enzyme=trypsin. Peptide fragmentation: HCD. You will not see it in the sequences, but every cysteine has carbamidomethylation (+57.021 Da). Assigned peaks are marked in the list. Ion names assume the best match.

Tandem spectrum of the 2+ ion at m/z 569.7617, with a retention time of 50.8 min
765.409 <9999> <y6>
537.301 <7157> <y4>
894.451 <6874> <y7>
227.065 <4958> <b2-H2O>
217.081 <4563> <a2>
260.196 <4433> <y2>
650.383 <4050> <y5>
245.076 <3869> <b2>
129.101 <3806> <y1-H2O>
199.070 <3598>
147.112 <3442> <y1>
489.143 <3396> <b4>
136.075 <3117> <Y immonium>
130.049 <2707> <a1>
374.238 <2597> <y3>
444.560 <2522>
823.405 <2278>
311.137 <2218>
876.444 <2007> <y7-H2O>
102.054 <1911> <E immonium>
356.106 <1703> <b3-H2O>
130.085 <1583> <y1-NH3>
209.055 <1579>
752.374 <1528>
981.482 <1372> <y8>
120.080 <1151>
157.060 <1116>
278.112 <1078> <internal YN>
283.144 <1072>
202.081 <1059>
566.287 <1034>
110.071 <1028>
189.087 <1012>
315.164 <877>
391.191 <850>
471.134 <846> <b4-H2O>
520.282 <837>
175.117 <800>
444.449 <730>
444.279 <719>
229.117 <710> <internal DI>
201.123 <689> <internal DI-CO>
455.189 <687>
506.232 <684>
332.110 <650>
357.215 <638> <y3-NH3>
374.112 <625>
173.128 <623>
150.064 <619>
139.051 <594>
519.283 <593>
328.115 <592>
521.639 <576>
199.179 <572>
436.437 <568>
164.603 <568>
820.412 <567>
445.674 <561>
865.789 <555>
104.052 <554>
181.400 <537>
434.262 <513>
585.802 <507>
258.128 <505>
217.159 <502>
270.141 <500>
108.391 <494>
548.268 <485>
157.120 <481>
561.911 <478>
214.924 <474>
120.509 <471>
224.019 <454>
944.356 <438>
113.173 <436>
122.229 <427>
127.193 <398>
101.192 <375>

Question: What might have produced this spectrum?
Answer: (+42.01)-DSEDIYNLK, probability 90%